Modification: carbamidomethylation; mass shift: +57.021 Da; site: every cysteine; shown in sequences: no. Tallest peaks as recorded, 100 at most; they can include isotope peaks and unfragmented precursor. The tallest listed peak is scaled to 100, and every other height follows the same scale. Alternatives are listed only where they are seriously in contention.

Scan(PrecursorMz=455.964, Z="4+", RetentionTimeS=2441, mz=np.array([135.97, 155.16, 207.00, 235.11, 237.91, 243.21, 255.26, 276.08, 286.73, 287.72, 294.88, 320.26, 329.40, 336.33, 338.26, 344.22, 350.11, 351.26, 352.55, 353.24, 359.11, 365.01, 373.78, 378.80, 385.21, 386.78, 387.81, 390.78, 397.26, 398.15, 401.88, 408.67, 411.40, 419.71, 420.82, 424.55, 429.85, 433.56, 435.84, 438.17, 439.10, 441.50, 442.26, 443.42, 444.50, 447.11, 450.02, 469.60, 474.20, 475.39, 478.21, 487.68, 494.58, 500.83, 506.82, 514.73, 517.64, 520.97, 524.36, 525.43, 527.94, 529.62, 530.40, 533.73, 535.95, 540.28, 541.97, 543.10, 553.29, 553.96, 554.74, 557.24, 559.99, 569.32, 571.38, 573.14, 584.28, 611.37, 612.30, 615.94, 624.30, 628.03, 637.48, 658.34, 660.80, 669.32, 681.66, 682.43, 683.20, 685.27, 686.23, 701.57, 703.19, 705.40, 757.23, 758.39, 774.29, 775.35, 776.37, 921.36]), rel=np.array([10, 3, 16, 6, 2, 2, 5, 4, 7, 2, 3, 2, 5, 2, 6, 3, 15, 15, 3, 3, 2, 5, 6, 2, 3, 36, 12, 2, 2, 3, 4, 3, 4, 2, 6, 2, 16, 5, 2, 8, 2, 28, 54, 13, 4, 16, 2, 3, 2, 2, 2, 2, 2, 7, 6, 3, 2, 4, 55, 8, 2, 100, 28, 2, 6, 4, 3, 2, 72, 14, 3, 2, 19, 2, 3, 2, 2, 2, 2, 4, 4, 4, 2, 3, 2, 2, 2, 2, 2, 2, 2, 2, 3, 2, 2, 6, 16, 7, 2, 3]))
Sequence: YASHDEAFQAEGSRPR
Confidence: 99%
Formula: C77H113N25O27
Intensity explained: 46%
Bond coverage: 7 of 15
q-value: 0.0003
Organism: Canis lupus
Fragment matches: 135.97 imm. Y, 207.00 a2, 235.11 b2, 350.11 y9^3, 351.26 y6^2, 386.78 y7^2, 524.36 y9^2, 529.62 y14^3, 553.29 y15^3, 559.99 y10^2, 703.19 b6, 774.29 b7, 921.36 b8

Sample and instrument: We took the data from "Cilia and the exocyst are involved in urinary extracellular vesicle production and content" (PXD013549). Organism(s): Canis lupus familiaris. Recorded for this sample: strain: MDCK; material: extracellular vesicles from conditioned medium; medium: MEM with 5% exosome-depleted FBS; extract: ultracentrifugation pellet, tryptic digest. The peptides come from proteins digested with trypsin. Acquisition was done on LTQ Orbitrap Elite. Expect fragment mass errors of up to 0.5 m/z.